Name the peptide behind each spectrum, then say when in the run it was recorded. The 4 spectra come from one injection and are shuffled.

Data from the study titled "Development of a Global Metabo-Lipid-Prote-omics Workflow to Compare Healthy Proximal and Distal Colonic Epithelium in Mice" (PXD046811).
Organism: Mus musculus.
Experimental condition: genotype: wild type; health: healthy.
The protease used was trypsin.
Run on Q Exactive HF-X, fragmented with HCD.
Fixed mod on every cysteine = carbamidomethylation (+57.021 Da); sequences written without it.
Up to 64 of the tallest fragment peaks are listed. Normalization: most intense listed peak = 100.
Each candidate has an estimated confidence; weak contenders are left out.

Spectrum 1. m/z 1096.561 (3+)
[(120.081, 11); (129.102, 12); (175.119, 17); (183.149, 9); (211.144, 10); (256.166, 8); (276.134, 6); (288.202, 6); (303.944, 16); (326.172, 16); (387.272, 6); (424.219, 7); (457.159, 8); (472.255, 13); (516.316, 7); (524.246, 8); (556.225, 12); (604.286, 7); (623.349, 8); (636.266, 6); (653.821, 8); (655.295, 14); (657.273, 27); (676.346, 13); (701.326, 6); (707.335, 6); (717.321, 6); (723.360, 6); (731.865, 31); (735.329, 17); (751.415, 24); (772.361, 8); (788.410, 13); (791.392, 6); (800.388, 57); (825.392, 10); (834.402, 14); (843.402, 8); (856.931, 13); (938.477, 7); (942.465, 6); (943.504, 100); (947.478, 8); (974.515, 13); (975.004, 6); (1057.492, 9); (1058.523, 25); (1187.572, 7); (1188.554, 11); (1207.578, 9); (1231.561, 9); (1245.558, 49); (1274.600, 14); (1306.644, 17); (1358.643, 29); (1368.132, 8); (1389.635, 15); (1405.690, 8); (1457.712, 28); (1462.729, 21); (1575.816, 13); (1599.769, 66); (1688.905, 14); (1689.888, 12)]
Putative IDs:
1) KVTFFQPDDEVVGILPLDSEDPGLCEVIR [very high]
Annotation: 175.119 = y1, 288.202 = y2, 387.272 = y3, 516.316 = y4, 676.346 = y5, 943.504 = y8, 472.255 = y8²⁺, 1058.523 = y9, 1187.572 = y10, 1274.600 = y11, 1389.635 = y12, 1599.769 = y14, 800.388 = y14²⁺, 856.931 = y15²⁺, 623.349 = b5, 751.415 = b6, 1207.578 = b10, 604.286 = b10²⁺, 1306.644 = b11, 653.821 = b11²⁺, 1405.690 = b12, 1462.729 = b13, 731.865 = b13²⁺, 1575.816 = b14, 788.410 = b14²⁺, 1688.905 = b15, 791.392 = y14-H2O²⁺, 211.144 = b2-NH3, 723.360 = b13-NH3²⁺, 256.166 = int. VVG, 276.134 = int. FQ, 326.172 = int. PLD, 457.159 = int. PDDE, 556.225 = int. PDDEV, 655.295 = int. PDDEVV, 657.273 = int. PLDSED, 120.081 = Imm-F
Likely also present: AGYTDQVVIGMDVAASEFYR/2 at m/z 1096.51, with 636.266 = b6, 701.326 = y5, 735.329 = b7, 772.361 = y6, 834.402 = b8, 843.402 = y7, 942.465 = y8, 1057.492 = y9, 1245.558 = y11, 1358.643 = y12, 1457.712 = y13
Recorded at 113.3 min

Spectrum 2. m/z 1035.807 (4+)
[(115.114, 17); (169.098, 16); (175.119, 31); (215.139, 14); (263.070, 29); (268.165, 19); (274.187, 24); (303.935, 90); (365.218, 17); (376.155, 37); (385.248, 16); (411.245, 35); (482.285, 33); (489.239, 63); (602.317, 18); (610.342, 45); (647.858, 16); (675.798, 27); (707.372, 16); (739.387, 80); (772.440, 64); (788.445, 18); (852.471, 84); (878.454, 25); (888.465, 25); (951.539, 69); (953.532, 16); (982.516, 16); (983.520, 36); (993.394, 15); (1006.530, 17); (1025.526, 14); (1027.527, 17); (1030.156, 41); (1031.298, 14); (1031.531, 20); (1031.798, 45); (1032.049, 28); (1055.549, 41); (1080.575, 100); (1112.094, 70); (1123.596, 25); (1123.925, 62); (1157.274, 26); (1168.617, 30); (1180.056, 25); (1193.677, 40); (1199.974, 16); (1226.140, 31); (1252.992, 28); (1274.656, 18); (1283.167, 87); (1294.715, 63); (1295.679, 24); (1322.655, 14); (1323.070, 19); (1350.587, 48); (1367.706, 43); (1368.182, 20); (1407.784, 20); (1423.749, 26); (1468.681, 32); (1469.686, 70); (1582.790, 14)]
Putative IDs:
1) ITAVCKVPDEAEVVVERDVILDNPALTLEVLEQAHVR [very high]
Annotation: 175.119 = y1, 274.187 = y2, 411.245 = y3, 482.285 = y4, 610.342 = y5, 739.387 = y6, 852.471 = y7, 951.539 = y8, 1080.575 = y9, 1193.677 = y10, 1294.715 = y11, 647.858 = y11²⁺, 1407.784 = y12, 788.445 = y14²⁺, 602.317 = y16³⁺, 1123.596 = y30³⁺, 215.139 = b2, 385.248 = b4, 772.440 = b7, 1055.549 = b19²⁺, 1112.094 = b20²⁺, 1168.617 = b21²⁺, 1226.140 = b22²⁺, 1283.167 = b23²⁺, 1423.749 = b26²⁺, 268.165 = b3-H2O, 1274.656 = b23-NH3²⁺, 1031.298 = p-H2O⁴⁺, 1031.531 = p-NH3⁴⁺, 169.098 = int. PA, 1123.925 = y30³⁺ 13C
Recorded at 112.8 min

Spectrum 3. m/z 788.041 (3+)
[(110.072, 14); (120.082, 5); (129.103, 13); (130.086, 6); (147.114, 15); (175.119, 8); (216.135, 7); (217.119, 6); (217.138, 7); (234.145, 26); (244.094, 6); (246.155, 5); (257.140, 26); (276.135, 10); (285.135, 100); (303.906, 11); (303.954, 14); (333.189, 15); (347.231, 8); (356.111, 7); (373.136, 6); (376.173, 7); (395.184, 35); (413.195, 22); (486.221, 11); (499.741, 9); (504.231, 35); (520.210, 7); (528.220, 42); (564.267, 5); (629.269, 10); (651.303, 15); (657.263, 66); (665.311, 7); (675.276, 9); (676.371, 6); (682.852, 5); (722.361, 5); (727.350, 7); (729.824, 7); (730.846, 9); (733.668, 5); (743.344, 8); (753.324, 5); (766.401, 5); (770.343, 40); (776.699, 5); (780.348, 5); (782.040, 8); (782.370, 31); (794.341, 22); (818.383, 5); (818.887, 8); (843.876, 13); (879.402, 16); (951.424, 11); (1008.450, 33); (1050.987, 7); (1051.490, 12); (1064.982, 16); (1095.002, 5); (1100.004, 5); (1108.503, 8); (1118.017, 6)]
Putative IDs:
1) RQAQQDRDEMAEEVASGNLSK [very high]
Annotation: 147.114 = y1, 234.145 = y2, 347.231 = y3, 676.371 = y7, 818.383 = y15²⁺, 727.350 = b6, 499.741 = b8²⁺, 564.267 = b9²⁺, 665.311 = b11²⁺, 729.824 = b12²⁺, 794.341 = b13²⁺, 843.876 = b14²⁺, 879.402 = b15²⁺, 951.424 = b17²⁺, 1008.450 = b18²⁺, 1064.982 = b19²⁺, 1108.503 = b20²⁺, 129.103 = y1-H2O, 130.086 = y1-NH3, 216.135 = y2-H2O, 217.119 = y2-NH3, 1095.002 = y20-NH3²⁺, 1100.004 = b20-NH3²⁺, 782.040 = p-H2O³⁺, 782.370 = p-NH3³⁺, 818.887 = y15²⁺ 13C
Recorded at 51.2 min

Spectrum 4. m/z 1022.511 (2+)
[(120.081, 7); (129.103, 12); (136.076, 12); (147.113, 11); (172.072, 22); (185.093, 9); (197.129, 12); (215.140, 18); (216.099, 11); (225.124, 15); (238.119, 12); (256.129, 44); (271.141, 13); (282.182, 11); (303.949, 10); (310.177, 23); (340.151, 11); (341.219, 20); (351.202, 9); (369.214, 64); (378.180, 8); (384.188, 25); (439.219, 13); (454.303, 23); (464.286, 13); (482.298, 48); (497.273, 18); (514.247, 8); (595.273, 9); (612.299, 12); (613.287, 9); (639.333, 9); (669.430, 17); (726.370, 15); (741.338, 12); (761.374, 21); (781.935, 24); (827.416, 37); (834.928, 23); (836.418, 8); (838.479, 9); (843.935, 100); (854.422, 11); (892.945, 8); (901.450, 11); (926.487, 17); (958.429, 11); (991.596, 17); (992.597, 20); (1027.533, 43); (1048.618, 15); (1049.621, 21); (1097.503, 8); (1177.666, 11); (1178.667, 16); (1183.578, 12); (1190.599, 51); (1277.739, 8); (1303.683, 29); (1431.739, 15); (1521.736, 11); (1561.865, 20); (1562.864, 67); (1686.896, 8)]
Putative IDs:
1) EIDPGTQLYTVTSSLEYK [very high]
Annotation: 147.113 = y1, 310.177 = y2, 439.219 = y3, 639.333 = y5, 726.370 = y6, 827.416 = y7, 926.487 = y8, 1027.533 = y9, 1190.599 = y10, 1303.683 = y11, 1431.739 = y12, 843.935 = y15²⁺, 901.450 = y16²⁺, 613.287 = b6, 741.338 = b7, 854.422 = b8, 129.103 = y1-H2O, 834.928 = y15-H2O²⁺, 225.124 = b2-H2O, 340.151 = b3-H2O, 595.273 = b6-H2O, 836.418 = b8-H2O, 215.140 = a2, 384.188 = int. PGTQ, 497.273 = int. PGTQL, 136.076 = Imm-Y
Likely also present: SPALLPSTVEGPPGAPLLQAK/2 at m/z 1022.08, with 185.093 = b2, 256.129 = b3, 369.214 = b4, 482.298 = b5, 669.430 = y6, 991.596 = y10, 1048.618 = y11, 1177.666 = y12, 1561.865 = y16
Recorded at 97.3 min